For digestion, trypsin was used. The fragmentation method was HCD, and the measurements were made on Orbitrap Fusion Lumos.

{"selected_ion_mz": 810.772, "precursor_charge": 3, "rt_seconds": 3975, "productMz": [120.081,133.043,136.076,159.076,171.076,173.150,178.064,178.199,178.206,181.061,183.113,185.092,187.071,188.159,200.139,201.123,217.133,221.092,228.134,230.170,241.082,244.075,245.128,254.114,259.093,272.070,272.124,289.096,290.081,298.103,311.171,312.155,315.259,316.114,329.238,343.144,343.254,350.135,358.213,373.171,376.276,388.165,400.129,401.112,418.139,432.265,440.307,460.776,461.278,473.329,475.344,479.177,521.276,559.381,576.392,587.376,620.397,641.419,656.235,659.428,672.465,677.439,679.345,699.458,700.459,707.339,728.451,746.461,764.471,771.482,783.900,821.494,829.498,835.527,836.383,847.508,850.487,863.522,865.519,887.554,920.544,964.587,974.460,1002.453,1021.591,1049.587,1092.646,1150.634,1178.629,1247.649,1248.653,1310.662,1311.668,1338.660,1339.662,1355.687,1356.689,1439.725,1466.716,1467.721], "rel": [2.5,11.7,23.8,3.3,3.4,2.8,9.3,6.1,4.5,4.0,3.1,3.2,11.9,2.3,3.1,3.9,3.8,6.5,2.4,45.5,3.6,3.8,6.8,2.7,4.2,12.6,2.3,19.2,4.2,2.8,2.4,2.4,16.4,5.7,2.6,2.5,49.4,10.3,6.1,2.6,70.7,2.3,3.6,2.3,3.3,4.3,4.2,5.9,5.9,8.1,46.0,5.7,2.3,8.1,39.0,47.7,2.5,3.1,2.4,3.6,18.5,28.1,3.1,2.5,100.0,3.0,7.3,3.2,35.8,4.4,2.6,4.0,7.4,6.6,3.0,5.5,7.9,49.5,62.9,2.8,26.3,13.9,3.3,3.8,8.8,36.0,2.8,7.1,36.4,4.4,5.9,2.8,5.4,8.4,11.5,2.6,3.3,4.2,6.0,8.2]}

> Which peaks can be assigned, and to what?
y1 376.276 | y2 475.344 | y3 576.392 | y4 677.439 | y5 764.471 | y6 865.519 | y7 964.587 | y8 1092.646 | b1 343.254 | b2 440.307 | b3 587.376 | b4 700.459 | b5 863.522 | b6 920.544 | b7 1049.587 | b8 1178.629 | b9 1338.660 | b10 1466.716 | y4-H2O 659.428 | y5-H2O 746.461 | y6-H2O 847.508 | a1 315.259 | a3 559.381 | a4 672.465 | a5 835.527 | a7 1021.591 | a8 1150.634 | a9 1310.662 | int GE-CO 159.076 | int VT-H2O 183.113 | int GE 187.071 | int QV-CO 200.139 | int VT 201.123 | int PF-CO 217.133 | int YG 221.092 | int QV 228.134 | int EE-H2O 241.082 | int PF 245.128 | int EE 259.093 | int EC[+57.0215]-H2O 272.070 | int C[+57.0215]Q 289.096 | int EC[+57.0215] 290.081 | int GEE-H2O 298.103 | int GEE 316.114 | int YGE 350.135 | int PFI 358.213 | int C[+57.0215]QV 388.165 | int EC[+57.0215]Q-H2O 400.129 | int EC[+57.0215]Q 418.139 | int YGEE 479.177 | int PFIY 521.276 | int PFIYGE 707.339 | immonium F 120.081 | immonium C(cam) 133.043 | immonium Y 136.076 | cleaved tag 230.170 | b9 13C 1339.662 | b10 13C 1467.721

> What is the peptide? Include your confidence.
1. [+229.1629]-LPFIYGEEC[+57.0215]QVTSTTVK[+229.1629]: almost certain